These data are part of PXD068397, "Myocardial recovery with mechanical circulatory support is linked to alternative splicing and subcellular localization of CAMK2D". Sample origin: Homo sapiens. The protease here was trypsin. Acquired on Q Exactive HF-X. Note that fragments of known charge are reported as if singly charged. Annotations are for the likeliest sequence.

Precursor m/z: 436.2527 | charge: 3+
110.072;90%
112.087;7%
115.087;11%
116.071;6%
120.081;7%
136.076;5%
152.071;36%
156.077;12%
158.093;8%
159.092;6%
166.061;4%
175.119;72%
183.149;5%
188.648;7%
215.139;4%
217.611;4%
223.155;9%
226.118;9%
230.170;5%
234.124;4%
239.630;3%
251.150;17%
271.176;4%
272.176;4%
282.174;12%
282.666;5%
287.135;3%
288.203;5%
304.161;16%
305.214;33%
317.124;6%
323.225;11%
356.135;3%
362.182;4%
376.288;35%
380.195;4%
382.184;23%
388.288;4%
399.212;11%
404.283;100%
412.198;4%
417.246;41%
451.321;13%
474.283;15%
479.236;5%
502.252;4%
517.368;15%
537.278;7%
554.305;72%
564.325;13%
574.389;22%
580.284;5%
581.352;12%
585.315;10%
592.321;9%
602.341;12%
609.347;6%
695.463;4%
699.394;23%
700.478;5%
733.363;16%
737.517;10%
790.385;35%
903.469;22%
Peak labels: none
Candidate: no peptide assigned
Precursor neutral mass: 1305.736 Da